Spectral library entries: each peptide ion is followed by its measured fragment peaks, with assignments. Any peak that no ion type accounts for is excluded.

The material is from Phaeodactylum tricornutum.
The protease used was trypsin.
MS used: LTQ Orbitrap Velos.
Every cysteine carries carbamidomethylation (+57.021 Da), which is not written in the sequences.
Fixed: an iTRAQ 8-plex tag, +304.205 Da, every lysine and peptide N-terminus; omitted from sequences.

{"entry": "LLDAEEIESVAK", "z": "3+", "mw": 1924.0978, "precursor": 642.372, "mz_array": [102.055,159.113,187.108,201.087,215.139,243.134,259.092,305.210,418.293,451.315,522.352,531.376,621.421,646.404,708.452,717.440,819.483,837.494,846.484,947.534,975.527,1088.611,1217.650,1286.674,1304.688], "intensity_array": [25,5,3,3,5,6,5,6,18,38,93,14,13,28,29,22,6,19,38,6,100,18,6,19,5], "ann": ["Imm-E","internal SV-CO","internal SV","internal AE","internal EI-CO","internal EI","internal EE","cleaved tag","b1","y1","y2","b2","y3","b3","y4","b4","y5-H2O","y5","b5","a6","b6","b7","b8","b9-H2O","b9"]}
Conf.: secure, 99%

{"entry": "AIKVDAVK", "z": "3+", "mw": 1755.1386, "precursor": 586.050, "mz_array": [305.210,376.248,451.315,510.851,568.364,580.053,603.885,621.421,653.414,690.956], "intensity_array": [51,43,83,28,100,28,28,62,29,25], "ann": ["cleaved tag","b1","y1","b4 2+","b5 2+","prec-H2O 3+","b6 2+","y3","b7 2+","y7 2+"]}
Conf.: secure, 98%

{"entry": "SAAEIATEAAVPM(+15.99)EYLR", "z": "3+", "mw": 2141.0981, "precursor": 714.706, "mz_array": [102.055,175.119,213.087,231.098,268.165,284.123,302.135,380.703,412.702,451.265,463.277,534.314,663.358,760.398,776.441,824.397,847.479,859.467,923.464,930.511,948.533,994.502,1065.542,1077.558,1130.578,1148.602,1194.583,1219.633,1231.635], "intensity_array": [16,7,5,10,9,5,9,6,27,6,6,16,100,75,41,71,36,15,16,34,8,17,11,6,7,6,5,9,6], "ann": ["Imm-E","y1","internal TE-H2O","internal TE","internal AVP","internal ATE-H2O","internal ATE","y6-CH4SO 2+","y6 2+","y3","b2","b3","b4","y6-CH4SO","b5","y6","b6","y7-CH4SO","y7","b7-H2O","b7","y8","y9","b8","b9-H2O","b9","y10","b10","y11-CH4SO"]}
Conf.: secure, 99%

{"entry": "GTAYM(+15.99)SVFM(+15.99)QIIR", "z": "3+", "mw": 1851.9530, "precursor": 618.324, "mz_array": [136.076,175.119,288.203,305.210,412.229,463.278,506.320,516.307,529.344,534.315,612.383,669.383,676.380,697.378,759.452,823.448,844.415,858.515,913.436,922.516,931.443,945.550,1009.549,1030.508,1092.584], "intensity_array": [89,34,15,8,8,22,15,10,19,100,20,14,19,84,80,64,15,14,21,11,17,35,26,9,8], "ann": ["Imm-Y","y1","y2","cleaved tag","y6 2+","b2","a3","b3-H2O","y4","b3","y5-CH4SO","a4","y5","b4","y6-CH4SO","y6","b5","y7-CH4SO","b6-H2O","y7","b6","y8-CH4SO","y8","b7","y9-CH4SO"]}
Conf.: secure, 99%